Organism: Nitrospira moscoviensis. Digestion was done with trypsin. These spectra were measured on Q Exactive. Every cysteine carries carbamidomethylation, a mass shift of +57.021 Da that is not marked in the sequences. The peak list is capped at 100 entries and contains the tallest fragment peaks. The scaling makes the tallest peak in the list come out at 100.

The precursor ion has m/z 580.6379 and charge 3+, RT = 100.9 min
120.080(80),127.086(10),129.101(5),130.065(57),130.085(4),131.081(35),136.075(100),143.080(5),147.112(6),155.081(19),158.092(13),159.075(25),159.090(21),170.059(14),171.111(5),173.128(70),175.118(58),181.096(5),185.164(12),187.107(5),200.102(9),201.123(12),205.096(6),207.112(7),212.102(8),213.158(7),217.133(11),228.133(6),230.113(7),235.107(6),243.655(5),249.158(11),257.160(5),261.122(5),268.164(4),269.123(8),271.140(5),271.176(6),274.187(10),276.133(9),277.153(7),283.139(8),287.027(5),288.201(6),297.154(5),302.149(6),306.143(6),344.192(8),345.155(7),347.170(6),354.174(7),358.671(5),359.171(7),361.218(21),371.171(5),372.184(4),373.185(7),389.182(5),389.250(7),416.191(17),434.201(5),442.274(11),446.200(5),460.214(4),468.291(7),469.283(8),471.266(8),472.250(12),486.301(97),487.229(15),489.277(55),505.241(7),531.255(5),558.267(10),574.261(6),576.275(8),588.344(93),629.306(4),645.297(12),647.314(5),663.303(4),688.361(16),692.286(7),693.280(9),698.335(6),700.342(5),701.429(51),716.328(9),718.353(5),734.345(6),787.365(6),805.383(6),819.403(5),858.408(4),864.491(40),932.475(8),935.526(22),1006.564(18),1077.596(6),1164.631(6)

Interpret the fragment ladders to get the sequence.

Given a precursor m/z of 580.6379 and a charge of 3+, the neutral mass equals 1738.892 Da.

y ions read from the C-terminal end; the starting point is water plus a proton (19.018):
y1 175.118: +156.100 = R
y2 274.187: +99.069 = V
y3 361.218: +87.031 = S
y4 489.277: +128.059 = Q
y5 588.344: +99.067 = V
y6 701.429: +113.085 = L/I
y7 864.491: +163.062 = Y
y8 935.526: +71.035 = A
y9 1006.564: +71.038 = A
y10 1077.596: +71.032 = A
y11 1164.631: +87.035 = S
The last y ion falls 575.27 short of MH+, which corresponds to a stretch that the mass alone does not identify

b ladder (N-terminus first), start = proton (1.007):
b2 159.075: +158.068 = possibly A + S, or G + T (order not shown)
b3 306.143: +147.068 = F
b? 434.201: +128.058 = possibly Q, or A + G (order not shown)
b? 505.241: +71.040 = A
b? 576.275: +71.034 = A
b? 663.303: +87.028 = S
b? 734.345: +71.042 = A
b? 805.383: +71.038 = A

From these steps alone: [gap 158.068]F[gap 128.058]AASAAAYLVQSVR. Each L may be isoleucine.

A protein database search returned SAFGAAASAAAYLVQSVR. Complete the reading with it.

Gap 158.068 -> SA (158.069)
Gap 128.058 -> GA (128.059)
Total: 1738.900 Da calculated, 1738.892 Da from the precursor.

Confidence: firm, 99%
Matched peaks: imm(F) at 120.080 | a2+ at 131.081 | imm(Y) at 136.075 | internal AA at 143.080 | y1-NH3+ at 158.092 | b2+ at 159.075 | y1+ at 175.118 | internal LV-CO at 185.164 | internal SV at 187.107 | internal GAA at 200.102 | internal FG at 205.096 | internal AY-CO at 207.112 | internal AAS-H2O at 212.102 | internal LV at 213.158 | internal VQ at 228.133 | internal AAS at 230.113 | internal AY at 235.107 | internal YL-CO at 249.158 | y2-NH3+ at 257.160 | internal GAAA at 271.140 | y2+ at 274.187 | internal AFG at 276.133 | internal YL at 277.153 | b3+ at 306.143 | y3-NH3+ at 344.192 | b4-H2O+ at 345.155 | internal AFGA at 347.170 | y3+ at 361.218 | b5-H2O+ at 416.191 | b5+ at 434.201 | y4-H2O+ at 471.266 | y4-NH3+ at 472.250 | b6-H2O+ at 487.229 | y4+ at 489.277 | b6+ at 505.241 | b7-H2O+ at 558.267 | b7+ at 576.275 | y5+ at 588.344 | b8-H2O+ at 645.297 | b8+ at 663.303 | y6+ at 701.429 | b9-H2O+ at 716.328 | b9+ at 734.345 | b10-H2O+ at 787.365 | b10+ at 805.383 | b11-H2O+ at 858.408 | y7+ at 864.491 | y8+ at 935.526 | y9+ at 1006.564 | y10+ at 1077.596 | y11+ at 1164.631